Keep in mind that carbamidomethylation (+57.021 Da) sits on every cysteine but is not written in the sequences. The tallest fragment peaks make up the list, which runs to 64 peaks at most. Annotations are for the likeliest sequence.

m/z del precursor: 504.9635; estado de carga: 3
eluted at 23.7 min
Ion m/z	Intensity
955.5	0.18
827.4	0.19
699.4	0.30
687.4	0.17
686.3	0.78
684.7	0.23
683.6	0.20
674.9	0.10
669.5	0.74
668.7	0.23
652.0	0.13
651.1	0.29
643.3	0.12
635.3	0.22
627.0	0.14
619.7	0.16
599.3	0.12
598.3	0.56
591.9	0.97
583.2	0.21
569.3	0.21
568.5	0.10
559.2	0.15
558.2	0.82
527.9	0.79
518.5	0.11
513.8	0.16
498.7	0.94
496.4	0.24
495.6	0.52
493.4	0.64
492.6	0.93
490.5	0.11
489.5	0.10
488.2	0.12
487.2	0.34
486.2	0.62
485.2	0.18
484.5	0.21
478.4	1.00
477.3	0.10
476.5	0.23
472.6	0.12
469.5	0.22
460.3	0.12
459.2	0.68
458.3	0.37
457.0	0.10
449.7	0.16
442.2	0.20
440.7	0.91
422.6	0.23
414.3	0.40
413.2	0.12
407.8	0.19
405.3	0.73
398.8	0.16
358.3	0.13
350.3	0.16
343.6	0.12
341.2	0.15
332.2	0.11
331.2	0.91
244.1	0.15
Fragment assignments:
ion	m/z
y3	331.2
y4	459.2
y5	558.2
y6	686.3
y6²⁺	343.6
y7²⁺	407.8
y8²⁺	458.3
y11²⁺	635.3
b3	244.1
b5	485.2
b6	598.3
b7	699.4
b7²⁺	350.3
b8	827.4
b8²⁺	414.3
b9	955.5
b9²⁺	478.4
b10²⁺	527.9
b11²⁺	591.9
y4-NH3	442.2
b7-H2O²⁺	341.2
b8-H2O²⁺	405.3
y4 M+1	460.3
y5 M+1	559.2
b6 M+1	599.3
y6 M+1	687.4
Putative peptide: SGVKIITQQVQPSK
ID confidence: 0.99
Next best: n/a
PTMs: none; Error: +1.0 ppm; Matched intensity: 50%; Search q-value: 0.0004; Precursor neutral mass: 1511.869 Da; Termini: one end was not made by the enzyme; Stretches of unproven order: S1-V3, K4-I5, P12-K14

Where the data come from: Recorded for this sample: run type: standard; material: synthetic tryptic peptide pool. Spectra from Orbitrap Fusion ETD, fragmentation method CID. Low-resolution MS/MS; allow 0.5 m/z on fragment masses. Source: synthetic peptides.